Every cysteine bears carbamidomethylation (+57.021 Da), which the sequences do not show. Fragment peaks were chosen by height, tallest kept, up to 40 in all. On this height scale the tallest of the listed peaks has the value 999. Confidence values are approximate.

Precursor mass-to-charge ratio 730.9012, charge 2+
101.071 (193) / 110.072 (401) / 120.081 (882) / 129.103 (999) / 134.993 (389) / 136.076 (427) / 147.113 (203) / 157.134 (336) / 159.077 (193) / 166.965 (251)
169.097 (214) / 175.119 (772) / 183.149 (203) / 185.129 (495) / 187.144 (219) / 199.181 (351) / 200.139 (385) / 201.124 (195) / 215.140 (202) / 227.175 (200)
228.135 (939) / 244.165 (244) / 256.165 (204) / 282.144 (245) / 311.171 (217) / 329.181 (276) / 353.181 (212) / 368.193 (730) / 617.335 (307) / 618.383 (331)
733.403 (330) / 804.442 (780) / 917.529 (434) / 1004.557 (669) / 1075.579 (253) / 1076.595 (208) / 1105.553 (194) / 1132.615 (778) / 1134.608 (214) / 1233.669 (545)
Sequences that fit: {"[+43.0058]-AITGASLADIMAKR": "more likely than not"}
Neutral mass: 1459.788 Da
What each peak is:
101.071 (193) (?) / 110.072 (401) (?) / 120.081 (882) (?) / 129.103 (999) (?) / 134.993 (389) (?) / 136.076 (427) (?) / 147.113 (203) (?) / 157.134 (336) (int(LA-CO)) / 159.077 (193) (int(TG)) / 166.965 (251) (?)
169.097 (214) (?) / 175.119 (772) (y1) / 183.149 (203) (?) / 185.129 (495) (int(LA)) / 187.144 (219) (int(IT-CO)) / 199.181 (351) (?) / 200.139 (385) (a2) / 201.124 (195) (int(SL)) / 215.140 (202) (int(IT)) / 227.175 (200) (?)
228.135 (939) (b2) / 244.165 (244) (?) / 256.165 (204) (?) / 282.144 (245) (?) / 311.171 (217) (b3-H2O) / 329.181 (276) (b3) / 353.181 (212) (?) / 368.193 (730) (b4-H2O) / 617.335 (307) (y12++) / 618.383 (331) (y5)
733.403 (330) (y6) / 804.442 (780) (y7) / 917.529 (434) (y8) / 1004.557 (669) (y9) / 1075.579 (253) (?) / 1076.595 (208) (?) / 1105.553 (194) (?) / 1132.615 (778) (y11) / 1134.608 (214) (?) / 1233.669 (545) (y12)

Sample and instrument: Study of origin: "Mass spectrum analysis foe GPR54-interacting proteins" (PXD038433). The sample is from Mus musculus. Recorded for this sample: strain: RAW264.7; material: macrophage cell line whole-cell lysate; time: 20 minutes; extract: anti-Gpr54 immunoprecipitation, on-bead tryptic digest. Proteolytic enzyme: trypsin. Spectra from Q Exactive, fragmentation method HCD.